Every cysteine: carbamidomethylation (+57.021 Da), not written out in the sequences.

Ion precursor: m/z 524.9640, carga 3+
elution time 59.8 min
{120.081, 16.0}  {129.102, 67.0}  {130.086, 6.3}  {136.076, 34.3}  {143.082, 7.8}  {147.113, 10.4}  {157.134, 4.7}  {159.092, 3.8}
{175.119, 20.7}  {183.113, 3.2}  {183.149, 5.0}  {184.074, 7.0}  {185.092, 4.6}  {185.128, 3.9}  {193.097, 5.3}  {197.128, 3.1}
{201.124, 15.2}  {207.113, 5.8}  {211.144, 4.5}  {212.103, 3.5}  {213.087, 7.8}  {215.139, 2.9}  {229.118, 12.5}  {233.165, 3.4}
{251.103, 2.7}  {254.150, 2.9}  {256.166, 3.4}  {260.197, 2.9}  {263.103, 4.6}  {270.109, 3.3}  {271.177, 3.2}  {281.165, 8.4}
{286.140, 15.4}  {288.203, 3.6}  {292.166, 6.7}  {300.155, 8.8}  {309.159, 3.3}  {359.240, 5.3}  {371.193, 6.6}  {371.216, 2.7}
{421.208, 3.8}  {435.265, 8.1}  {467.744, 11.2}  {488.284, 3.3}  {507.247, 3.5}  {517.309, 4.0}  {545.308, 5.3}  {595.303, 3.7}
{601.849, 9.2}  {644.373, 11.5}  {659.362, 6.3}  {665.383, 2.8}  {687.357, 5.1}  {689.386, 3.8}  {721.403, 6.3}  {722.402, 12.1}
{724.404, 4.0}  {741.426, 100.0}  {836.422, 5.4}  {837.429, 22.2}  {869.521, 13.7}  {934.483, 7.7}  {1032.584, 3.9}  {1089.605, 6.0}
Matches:
1) AALDLGYKPGVEAIR: 0.99
Mods: none
Chemical formula: C71H117N19O21
Precursor error: +1.9 ppm
Matched intensity: 54%
Backbone bonds with an ion: 12 of 14
From protein: NADH-ubiquinone oxidoreductase 75 kDa subunit, mitochondrial (NDUFS1, P28331)
Observed mass: 1571.870 Da
Assignments: 136.08 is immonium Y, 143.08 is b2+, 157.13 is internal AL-CO, 175.12 is y1+, 185.13 is internal AL, 201.12 is internal LD-CO, 229.12 is internal LD, 254.15 is internal PGV, 256.17 is b3+, 271.18 is y2-NH3+, 286.14 is internal DLG, 288.20 is y2+, 292.17 is internal YK, 300.16 is internal ALD, 359.24 is y3+, 371.19 is b4+, 371.22 is y7++, 435.27 is y8++, 488.28 is y4+, 545.31 is y10++, 601.85 is y11++, 644.37 is y6+, 659.36 is y12++, 724.40 is y7-NH3+, 741.43 is y7+, 869.52 is y8+, 1032.58 is y9+, 1089.61 is y10+

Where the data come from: Derived from Homo sapiens. Recorded for this sample: clinical group: histologically normal; time: fetal; material: liver; extract: basic reversed-phase peptide fractionation; method: basic reversed-phase fractionation, LTQ Orbitrap Elite; fraction: 11. Fragmentation mode: HCD.